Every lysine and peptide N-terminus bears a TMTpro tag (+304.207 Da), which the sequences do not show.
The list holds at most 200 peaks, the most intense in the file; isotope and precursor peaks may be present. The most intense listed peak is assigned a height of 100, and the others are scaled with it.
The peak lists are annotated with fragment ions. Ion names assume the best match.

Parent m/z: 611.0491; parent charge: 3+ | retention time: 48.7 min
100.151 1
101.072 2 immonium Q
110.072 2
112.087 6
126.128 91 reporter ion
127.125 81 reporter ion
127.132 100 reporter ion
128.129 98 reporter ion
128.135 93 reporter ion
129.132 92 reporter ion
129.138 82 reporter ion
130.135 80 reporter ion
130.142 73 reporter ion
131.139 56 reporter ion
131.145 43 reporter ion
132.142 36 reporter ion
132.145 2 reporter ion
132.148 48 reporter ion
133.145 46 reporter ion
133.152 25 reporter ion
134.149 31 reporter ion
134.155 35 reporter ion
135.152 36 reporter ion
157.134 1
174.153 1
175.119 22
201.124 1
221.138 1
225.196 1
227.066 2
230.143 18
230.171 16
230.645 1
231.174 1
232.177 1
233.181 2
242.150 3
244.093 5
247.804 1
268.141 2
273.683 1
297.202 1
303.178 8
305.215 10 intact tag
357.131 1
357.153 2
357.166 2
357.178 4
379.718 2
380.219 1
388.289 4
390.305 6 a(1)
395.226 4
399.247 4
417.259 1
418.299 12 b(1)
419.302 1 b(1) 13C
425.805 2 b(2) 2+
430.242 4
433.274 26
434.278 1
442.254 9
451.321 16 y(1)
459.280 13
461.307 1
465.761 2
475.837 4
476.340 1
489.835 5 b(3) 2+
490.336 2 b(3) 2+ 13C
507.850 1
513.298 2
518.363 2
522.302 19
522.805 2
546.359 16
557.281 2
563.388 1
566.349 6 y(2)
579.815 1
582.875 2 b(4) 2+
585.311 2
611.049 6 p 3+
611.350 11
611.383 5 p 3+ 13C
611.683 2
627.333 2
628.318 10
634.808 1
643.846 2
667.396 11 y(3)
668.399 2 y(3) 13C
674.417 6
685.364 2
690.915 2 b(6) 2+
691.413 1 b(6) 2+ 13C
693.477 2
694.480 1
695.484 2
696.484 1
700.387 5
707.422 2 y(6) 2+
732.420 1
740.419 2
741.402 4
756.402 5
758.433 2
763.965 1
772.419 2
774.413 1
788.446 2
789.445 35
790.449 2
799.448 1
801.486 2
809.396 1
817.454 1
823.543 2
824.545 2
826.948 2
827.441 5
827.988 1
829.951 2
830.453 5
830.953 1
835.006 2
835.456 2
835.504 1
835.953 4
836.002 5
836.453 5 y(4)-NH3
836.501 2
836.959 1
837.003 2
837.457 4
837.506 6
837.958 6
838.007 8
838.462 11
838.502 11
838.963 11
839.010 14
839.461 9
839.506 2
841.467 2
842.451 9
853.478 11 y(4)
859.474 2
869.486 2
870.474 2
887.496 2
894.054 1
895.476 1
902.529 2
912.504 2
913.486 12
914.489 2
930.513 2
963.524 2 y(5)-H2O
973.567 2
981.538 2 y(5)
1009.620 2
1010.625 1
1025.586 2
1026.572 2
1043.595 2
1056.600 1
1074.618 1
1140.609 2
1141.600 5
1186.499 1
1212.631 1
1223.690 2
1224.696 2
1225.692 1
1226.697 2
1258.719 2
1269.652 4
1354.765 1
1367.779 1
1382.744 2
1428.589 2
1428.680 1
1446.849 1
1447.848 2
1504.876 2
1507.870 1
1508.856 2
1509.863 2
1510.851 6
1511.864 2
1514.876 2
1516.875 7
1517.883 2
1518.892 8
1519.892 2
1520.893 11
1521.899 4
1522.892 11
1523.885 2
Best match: LKQWTDK 90%
Molecular formula: C66[13C]21H142N14[15N]6O21
Monoisotopic mass: 1830.1185 Da
Mass error: +3.8 ppm
Stretches of unproven order: none

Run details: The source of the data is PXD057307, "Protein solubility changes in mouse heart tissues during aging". Biological source: Mus musculus. The sample: material: heart tissue; fraction: 40. Digested with trypsin. The instrument in this experiment was Q Exactive HF; ions were fragmented by HCD.